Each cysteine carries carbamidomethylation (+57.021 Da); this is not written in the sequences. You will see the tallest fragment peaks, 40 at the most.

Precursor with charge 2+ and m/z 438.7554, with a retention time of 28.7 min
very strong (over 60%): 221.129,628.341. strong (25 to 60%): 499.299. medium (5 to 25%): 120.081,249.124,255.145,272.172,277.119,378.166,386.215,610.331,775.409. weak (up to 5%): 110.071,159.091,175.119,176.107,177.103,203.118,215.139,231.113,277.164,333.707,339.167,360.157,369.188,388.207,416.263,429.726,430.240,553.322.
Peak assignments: 110.071 -> imm H | 175.119 -> y1 | 277.164 -> y4(2+) | 333.707 -> y5(2+) | 416.263 -> y3 | 430.240 -> precursor-NH3(2+) | 553.322 -> y4
ID: [Gln->pyro-Glu]-QVLHQLR (90%)
Elemental formula: C39H65N13O10; Calculated monoisotopic mass: 875.4977 Da; Intensity explained: 6%; Observed mass: 875.496 Da; Order not fixed by the main ion series: Q1-V2, Q5-L6
Likely co-fragmented peptide: TFEINPR, charge 2, m/z 438.73; its peaks: 249.124 -> b2 | 272.172 -> y2 | 378.166 -> b3 | 386.215 -> y3 | 499.299 -> y4 | 628.341 -> y5 | 775.409 -> y6

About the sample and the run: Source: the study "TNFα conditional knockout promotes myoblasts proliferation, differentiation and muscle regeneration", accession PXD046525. Organism: Mus musculus. Proteins were proteolysed with trypsin. Instrument = Orbitrap Exploris 480; fragmentation = HCD.